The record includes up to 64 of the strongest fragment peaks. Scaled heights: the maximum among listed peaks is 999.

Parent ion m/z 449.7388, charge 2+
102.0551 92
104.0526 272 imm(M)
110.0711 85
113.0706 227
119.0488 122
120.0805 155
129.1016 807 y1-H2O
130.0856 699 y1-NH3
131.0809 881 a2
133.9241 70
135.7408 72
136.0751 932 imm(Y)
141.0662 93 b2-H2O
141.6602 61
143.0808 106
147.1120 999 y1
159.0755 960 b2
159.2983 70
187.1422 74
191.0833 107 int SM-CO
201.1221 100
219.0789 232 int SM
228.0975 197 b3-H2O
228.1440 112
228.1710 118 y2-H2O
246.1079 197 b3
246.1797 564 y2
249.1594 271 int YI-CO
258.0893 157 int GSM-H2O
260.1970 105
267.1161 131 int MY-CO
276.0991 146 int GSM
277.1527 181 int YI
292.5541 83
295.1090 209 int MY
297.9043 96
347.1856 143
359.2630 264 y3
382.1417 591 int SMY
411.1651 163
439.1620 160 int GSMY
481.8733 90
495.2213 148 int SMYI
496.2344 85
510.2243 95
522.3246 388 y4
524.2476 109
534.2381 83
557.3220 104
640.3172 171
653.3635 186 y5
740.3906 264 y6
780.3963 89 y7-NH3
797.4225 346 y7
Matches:
1. TGSMYIVK (99%)
Elemental formula: C40H67N9O12S | Explained intensity: 80% | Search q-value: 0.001 | Observed mass: 897.463 Da | Order not shown by the fragments: none

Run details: Digestion was done with trypsin. The peptide ions were fragmented by HCD; the mass spectrometer was Q Exactive.